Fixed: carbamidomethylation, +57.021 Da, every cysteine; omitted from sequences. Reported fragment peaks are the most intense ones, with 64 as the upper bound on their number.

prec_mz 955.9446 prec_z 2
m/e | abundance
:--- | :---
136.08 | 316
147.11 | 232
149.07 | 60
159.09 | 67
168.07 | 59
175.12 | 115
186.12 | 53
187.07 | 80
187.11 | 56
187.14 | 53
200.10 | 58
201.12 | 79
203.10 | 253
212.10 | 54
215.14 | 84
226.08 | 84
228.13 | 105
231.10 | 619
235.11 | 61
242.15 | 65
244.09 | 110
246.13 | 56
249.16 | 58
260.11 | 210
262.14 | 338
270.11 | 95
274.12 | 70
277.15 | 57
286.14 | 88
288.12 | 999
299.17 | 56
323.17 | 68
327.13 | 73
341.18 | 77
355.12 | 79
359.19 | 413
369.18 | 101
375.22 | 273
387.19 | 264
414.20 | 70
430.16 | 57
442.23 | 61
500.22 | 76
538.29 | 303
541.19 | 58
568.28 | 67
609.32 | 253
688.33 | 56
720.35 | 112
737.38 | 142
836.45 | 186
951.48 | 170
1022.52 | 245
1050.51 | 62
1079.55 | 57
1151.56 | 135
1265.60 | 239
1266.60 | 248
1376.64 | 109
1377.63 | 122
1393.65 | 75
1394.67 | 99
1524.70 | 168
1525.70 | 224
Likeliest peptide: TEGVMQNEADVQAYLDK, probability 99%
Modified residues: none
Explained intensity: 84%
Cleavages seen: 15 of 16
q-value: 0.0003
Observed mass: 1909.875 Da
Residues the ladder does not order: T1-E2
Ion assignments:
288.12: b3
231.10: b2
359.19: a4
262.14: y2
136.08: imm(Y)
538.29: y4
375.22: y3
387.19: b4
203.10: a2
609.32: y5
1266.60: y11 iso1
1022.52: y9
1265.60: y11
147.11: y1
1525.70: y13 iso1
260.11: int MQ
836.45: y7
951.48: y8
1524.70: y13
737.38: y6
1151.56: y10
1377.63: y12-NH3 iso1
720.35: y6-NH3
244.09: int NE
1376.64: y12-NH3
228.13: int VQ
369.18: b4-H2O
1394.67: y12 iso1
270.11: b3-H2O
286.14: int EGV
226.08: int NE-H2O
187.07: int EG
500.22: b5-H2O
1393.65: y12
414.20: int ADVQ
235.11: int AY
249.16: int YL-CO
200.10: int QA
277.15: int YL
430.16: int NEAD
299.17: int VQA
688.33: y12-H2O^2

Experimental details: The protein sample was treated with trypsin for digestion. How were the spectra acquired? On Q Exactive, using HCD.